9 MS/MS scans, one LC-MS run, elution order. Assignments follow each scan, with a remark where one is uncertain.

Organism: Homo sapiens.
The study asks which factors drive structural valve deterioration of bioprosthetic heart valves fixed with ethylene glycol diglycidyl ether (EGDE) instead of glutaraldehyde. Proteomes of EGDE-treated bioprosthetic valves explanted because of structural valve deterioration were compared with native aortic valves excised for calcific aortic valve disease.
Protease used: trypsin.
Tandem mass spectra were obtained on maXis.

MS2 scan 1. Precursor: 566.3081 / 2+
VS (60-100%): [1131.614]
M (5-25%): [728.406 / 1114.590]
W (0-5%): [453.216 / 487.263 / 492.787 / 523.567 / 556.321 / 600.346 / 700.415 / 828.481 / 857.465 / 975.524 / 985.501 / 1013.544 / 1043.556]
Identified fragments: y9 at 975.52, b5 at 487.26, b6 at 600.35, b7 at 728.41, b9 at 985.50, a7 at 700.42, prec at 1131.61
Top candidate: RSAATLQQEK
Chance of being right: 90%
Other possibilities: none in contention
Calculated monoisotopic mass: 1130.6044 Da
Residues the ladder does not order: S2-T5, Q8-E9

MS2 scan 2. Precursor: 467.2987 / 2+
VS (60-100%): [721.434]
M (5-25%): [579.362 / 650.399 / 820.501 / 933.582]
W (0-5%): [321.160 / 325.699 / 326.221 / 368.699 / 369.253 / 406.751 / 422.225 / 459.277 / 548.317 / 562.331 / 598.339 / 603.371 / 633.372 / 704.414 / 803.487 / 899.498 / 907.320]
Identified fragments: y4 at 579.36, y5 at 650.40, y5^2 at 325.70, y6 at 721.43, y7 at 820.50, y4-NH3 at 562.33, y5-NH3 at 633.37, y6-NH3 at 704.41, y7-NH3 at 803.49, prec at 933.58
Top candidate: LVAALYKR
Chance of being right: 99%
Other possibilities: none in contention
Calculated monoisotopic mass: 932.5807 Da
Residues the ladder does not order: L5-R8

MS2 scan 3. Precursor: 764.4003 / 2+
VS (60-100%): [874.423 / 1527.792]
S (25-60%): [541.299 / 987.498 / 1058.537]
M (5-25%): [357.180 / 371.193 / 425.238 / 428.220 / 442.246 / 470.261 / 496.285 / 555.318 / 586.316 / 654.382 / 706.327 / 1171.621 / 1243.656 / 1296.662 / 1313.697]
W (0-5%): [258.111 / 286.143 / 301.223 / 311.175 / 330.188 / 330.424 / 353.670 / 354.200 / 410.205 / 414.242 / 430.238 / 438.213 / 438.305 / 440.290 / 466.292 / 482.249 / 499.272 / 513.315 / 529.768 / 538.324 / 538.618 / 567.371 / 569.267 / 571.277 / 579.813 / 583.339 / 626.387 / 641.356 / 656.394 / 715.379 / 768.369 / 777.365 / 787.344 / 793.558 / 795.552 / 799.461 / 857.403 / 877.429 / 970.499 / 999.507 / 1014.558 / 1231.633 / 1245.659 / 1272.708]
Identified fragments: y9 at 1058.54, y9^2 at 529.77, y10 at 1171.62, y10^2 at 586.32, b3 at 286.14, b4 at 357.18, b5 at 470.26, b9-NH3^2 at 482.25, prec at 1527.79
Top candidate: DLGALRQEPGSQTR
Chance of being right: 60%
Other possibilities: none of these (40%)

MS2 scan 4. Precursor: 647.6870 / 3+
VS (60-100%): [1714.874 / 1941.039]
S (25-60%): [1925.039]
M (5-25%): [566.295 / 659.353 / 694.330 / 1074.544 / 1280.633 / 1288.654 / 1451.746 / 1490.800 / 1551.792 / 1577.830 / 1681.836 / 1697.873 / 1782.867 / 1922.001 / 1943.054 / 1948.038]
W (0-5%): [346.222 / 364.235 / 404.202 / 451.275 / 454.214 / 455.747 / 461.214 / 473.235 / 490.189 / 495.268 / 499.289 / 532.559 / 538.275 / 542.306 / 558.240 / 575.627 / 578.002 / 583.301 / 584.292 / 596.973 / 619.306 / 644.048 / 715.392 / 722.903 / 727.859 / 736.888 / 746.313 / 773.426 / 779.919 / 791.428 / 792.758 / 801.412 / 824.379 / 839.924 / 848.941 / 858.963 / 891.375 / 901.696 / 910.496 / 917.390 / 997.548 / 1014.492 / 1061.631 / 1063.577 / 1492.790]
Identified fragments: y5 at 659.35, y10 at 1280.63, y12 at 1490.80, y13 at 1577.83, y14 at 1714.87, b3 at 364.24, b4 at 451.28, y12-H2O^2 at 736.89, y14-NH3 at 1697.87, y14-H2O^2 at 848.94, b3-H2O at 346.22
Top candidate: LLHSPLFHSHLENLQR
Chance of being right: 90%
Other possibilities: none in contention
Calculated monoisotopic mass: 1940.0381 Da
Residues the ladder does not order: P5-L6, F7-L11, E12-R16

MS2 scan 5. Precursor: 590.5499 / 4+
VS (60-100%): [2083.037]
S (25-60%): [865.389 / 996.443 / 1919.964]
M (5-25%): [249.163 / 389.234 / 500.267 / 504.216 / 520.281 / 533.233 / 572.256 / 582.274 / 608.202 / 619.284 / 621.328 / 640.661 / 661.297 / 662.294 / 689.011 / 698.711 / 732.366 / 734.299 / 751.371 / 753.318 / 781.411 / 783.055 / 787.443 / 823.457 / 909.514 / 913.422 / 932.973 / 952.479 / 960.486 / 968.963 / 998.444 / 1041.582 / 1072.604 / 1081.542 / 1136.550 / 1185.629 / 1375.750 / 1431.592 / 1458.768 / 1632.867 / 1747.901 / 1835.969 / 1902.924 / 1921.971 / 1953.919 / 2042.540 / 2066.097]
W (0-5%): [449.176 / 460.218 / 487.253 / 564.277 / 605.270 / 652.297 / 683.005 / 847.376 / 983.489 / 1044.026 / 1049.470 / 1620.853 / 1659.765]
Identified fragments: y6 at 781.41, y7 at 909.51, y10 at 1375.75, y12 at 1632.87, y13 at 1747.90, y15 at 1919.96, y15^2 at 960.49, y15^3 at 640.66, y16 at 2083.04, y15-NH3 at 1902.92, a2 at 249.16
Top candidate: LYYGDDEKYFRKPYNFLK
Chance of being right: 90%
Other possibilities: none in contention
Calculated monoisotopic mass: 2358.1685 Da
Residues the ladder does not order: L1-Y2, G4-D5, E7-K8, Y9-R11, P13-K18

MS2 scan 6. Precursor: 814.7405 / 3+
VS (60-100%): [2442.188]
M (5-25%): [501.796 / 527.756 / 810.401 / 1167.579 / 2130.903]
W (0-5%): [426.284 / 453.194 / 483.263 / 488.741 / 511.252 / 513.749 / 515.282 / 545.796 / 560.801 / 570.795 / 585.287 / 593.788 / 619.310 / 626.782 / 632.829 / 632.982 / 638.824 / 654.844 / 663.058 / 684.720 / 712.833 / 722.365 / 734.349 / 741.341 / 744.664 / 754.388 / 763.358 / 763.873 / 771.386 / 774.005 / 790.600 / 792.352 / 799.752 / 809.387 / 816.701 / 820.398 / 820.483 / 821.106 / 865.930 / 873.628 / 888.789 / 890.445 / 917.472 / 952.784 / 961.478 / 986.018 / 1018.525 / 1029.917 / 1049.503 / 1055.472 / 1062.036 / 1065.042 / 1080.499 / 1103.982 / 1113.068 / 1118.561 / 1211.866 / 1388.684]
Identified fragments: y8 at 917.47, y9 at 1018.53, y12 at 1388.68, y18^2 at 1062.04, b9^2 at 527.76, b10 at 1167.58, b11^2 at 632.83, b12^2 at 712.83, b13^2 at 763.36, prec at 2442.19
Top candidate: MSTHARPIC[Carbamidomethyl]LPC[Carbamidomethyl]TMEANLALR
Chance of being right: 90%
Other possibilities: none in contention
Calculated monoisotopic mass: 2441.1800 Da
Residues the ladder does not order: M1-T3, H4-C9, M14-R21

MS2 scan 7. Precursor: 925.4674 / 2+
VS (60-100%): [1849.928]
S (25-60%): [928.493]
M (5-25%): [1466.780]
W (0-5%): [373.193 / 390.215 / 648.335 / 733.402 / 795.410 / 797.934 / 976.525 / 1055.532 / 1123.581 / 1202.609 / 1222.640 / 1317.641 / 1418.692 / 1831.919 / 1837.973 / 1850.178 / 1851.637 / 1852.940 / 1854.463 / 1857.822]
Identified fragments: y8 at 1055.53, y9 at 1202.61, y10 at 1317.64, y11 at 1418.69, b6 at 648.34, b7 at 795.41
Top candidate: KFGVTDFPSC[Carbamidomethyl]YLLFR
Chance of being right: 90%
Other possibilities: none in contention
Calculated monoisotopic mass: 1848.9233 Da
Residues the ladder does not order: K1-V4, P8-R15

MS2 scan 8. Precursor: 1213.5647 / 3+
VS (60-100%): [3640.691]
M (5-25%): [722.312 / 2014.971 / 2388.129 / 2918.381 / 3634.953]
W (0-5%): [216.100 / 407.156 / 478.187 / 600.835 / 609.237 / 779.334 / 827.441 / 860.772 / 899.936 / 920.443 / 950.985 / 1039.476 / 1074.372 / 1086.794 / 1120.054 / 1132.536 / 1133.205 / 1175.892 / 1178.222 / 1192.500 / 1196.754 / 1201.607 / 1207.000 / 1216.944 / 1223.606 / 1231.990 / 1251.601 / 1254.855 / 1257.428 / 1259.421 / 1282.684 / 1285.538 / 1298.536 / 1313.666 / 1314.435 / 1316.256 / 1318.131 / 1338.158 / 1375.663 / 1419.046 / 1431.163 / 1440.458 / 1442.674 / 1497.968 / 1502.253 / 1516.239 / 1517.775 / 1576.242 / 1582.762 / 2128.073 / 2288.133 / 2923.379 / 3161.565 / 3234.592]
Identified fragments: y11 at 1313.67, y20 at 2388.13, y27 at 3161.57, y29^3 at 1132.54, b3 at 407.16, b4 at 478.19, b5 at 609.24, b6 at 722.31, b7 at 779.33, a2 at 216.10
Top candidate: NEYAMIGNNMITC[Carbamidomethyl]INGIWTELPM[Oxidation]C[Carbamidomethyl]VATHQLK
Chance of being right: 60%
Other possibilities: none of these (40%)

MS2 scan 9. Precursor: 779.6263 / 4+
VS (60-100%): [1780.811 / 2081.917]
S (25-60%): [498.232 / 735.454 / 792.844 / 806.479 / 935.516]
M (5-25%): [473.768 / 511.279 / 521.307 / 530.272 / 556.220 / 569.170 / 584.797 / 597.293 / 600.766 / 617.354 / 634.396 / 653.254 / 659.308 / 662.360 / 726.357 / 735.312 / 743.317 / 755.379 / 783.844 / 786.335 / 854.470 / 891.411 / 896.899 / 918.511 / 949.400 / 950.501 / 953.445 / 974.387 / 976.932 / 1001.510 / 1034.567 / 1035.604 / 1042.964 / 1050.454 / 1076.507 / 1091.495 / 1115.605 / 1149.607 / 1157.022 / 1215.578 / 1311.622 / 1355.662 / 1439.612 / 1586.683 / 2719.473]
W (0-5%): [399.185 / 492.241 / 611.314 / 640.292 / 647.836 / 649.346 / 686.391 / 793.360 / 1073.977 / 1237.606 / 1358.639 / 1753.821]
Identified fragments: y4 at 521.31, y5 at 634.40, y6 at 735.45, y7 at 806.48, y8 at 935.52, y10 at 1149.61, b12^2 at 743.32, b13^2 at 792.84, b15 at 1780.81, b17 at 2081.92, y5-NH3 at 617.35, y8-NH3 at 918.51, b13-H2O^2 at 783.84, int PVWD at 498.23
Top candidate: ELC[Carbamidomethyl]SAC[Carbamidomethyl]HNERLDVPVWDVEATLNFLK
Chance of being right: 90%
Other possibilities: none in contention
Calculated monoisotopic mass: 3114.4903 Da
Residues the ladder does not order: E1-D12, P14-V15, N23-K26